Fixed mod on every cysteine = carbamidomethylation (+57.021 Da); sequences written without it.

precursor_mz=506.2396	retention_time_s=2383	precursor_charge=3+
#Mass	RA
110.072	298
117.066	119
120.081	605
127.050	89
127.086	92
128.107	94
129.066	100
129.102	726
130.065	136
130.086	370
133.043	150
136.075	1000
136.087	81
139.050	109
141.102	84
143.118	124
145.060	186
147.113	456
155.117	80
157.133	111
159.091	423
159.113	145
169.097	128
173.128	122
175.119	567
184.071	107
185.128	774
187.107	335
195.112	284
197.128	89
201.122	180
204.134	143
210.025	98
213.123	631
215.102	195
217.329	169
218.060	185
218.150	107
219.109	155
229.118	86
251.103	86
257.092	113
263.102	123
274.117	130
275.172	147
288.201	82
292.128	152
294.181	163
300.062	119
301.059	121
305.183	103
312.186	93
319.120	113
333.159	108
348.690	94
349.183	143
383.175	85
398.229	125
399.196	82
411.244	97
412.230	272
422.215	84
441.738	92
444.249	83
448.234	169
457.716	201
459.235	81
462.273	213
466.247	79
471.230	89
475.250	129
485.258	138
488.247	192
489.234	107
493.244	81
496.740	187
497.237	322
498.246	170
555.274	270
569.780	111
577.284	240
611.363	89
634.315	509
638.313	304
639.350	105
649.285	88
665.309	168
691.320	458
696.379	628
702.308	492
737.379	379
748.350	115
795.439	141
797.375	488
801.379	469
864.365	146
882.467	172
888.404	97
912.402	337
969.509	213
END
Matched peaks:
y1 147.113
y2 204.134
y3 275.172
y4 412.230
y6 639.350
y7 696.379
y7^2+ 348.690
y8 795.439
y8^2+ 398.229
y9 882.467
y9^2+ 441.738
y10 969.509
y10^2+ 485.258
b2 145.060
y1-H2O 129.102
y1-NH3 130.086
y2-NH3 187.107
y11-NH3^2+ 569.780
b2-H2O 127.050
b3-H2O 184.071
a2 117.066
internal GNIH 422.215
immonium H 110.072
immonium C(cam) 133.043
immonium W 159.091
Best match: GSGCWSSVGNIHAGK [90%]
Mods: only the fixed ones; Chemical formula: C63H97N21O21S; Monoisotopic mass: 1515.6889 Da; Precursor mass error: +5.3 ppm; Explained intensity: 27%; Bonds covered: 10 of 14; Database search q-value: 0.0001; Source protein: Meprin A subunit beta (Mep1b, Q61847); Location: 122-136; Precursor neutral mass: 1515.697 Da

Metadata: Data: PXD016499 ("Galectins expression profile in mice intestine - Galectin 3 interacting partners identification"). This sample is of Mus musculus origin. Experimental condition: strain: C57BL/6; material: jejunum enterocytes. Protease for the digest: trypsin. The peptide ions were fragmented by HCD.